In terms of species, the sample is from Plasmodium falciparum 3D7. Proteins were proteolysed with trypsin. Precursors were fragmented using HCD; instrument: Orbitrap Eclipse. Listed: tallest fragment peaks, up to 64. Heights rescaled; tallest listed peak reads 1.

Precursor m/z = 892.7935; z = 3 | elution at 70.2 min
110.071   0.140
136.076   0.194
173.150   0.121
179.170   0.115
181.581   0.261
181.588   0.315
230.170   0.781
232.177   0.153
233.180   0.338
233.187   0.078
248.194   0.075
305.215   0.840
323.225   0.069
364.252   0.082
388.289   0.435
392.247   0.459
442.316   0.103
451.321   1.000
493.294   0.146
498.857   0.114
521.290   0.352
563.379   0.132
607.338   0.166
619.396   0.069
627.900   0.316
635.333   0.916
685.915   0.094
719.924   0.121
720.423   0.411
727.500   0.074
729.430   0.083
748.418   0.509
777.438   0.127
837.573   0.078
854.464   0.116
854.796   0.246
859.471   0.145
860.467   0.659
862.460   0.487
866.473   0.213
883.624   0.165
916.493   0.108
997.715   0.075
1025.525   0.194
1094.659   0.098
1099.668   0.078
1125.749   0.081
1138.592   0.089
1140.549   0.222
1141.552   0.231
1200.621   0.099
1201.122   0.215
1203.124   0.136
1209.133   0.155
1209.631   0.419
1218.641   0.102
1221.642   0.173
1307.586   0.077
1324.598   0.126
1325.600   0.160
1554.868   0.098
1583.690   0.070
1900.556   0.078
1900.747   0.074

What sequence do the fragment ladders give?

The precursor m/z of 892.7935 at charge 3+ translates to a neutral mass of 2675.359 Da.

y series, reading in from the C-terminus, initial value water plus a proton (19.018):
y1 451.321: +432.303 = K(+304.21)
y2 883.624: +432.303 = K(+304.21)
y4 1125.749: +242.125 = a gap (could be E + L/I, in either order)
The last y ion falls 1550.62 short of MH+, which corresponds to a gap that this step does not resolve

Starting from a proton (1.007), the b series reads from the N-terminus:
b1 392.247: +391.240 = S with the terminal +304.21
b2 521.290: +129.043 = E
b3 635.333: +114.043 = N
b4 748.418: +113.085 = L/I
b5 862.460: +114.042 = N
b6 1025.525: +163.065 = Y
b7 1140.549: +115.024 = D

Between the cleavages of b 1140.549 and y 1125.749, by the precursor mass: 411.08 = a gap that this step does not resolve

What the steps support is (+304.21)-SENLNYD[411.08][242.125]K(+304.21)K(+304.21); they leave the rest open. L = Leu or Ile.

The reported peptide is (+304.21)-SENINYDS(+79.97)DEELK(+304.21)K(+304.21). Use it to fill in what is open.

S(+79.97)DE weighs 411.068, for the gap of 411.08.
EL weighs 242.127, for the gap of 242.125.
Calculated mass 2675.351 Da; observed 2675.359 Da.

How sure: 99%
Peak identities: [(136.076, "immonium Y"), (305.215, "intact tag"), (364.252, "a(1)"), (392.247, "b(1)"), (442.316, "y(2)^2+"), (451.321, "y(1)"), (493.294, "a(2)"), (498.857, "y(3)^2+"), (521.290, "b(2)"), (563.379, "y(4)^2+"), (607.338, "a(3)"), (627.900, "y(5)^2+"), (635.333, "b(3)"), (719.924, "y(7)-H3PO4^2+"), (720.423, "a(4)"), (748.418, "b(4)"), (777.438, "y(8)-H3PO4^2+"), (862.460, "b(5)"), (883.624, "y(2)"), (1025.525, "b(6)"), (1125.749, "y(4)"), (1140.549, "b(7)"), (1141.552, "b(7) M+1"), (1324.598, "b(9)-H3PO4"), (1325.600, "b(9)-H3PO4 M+1")]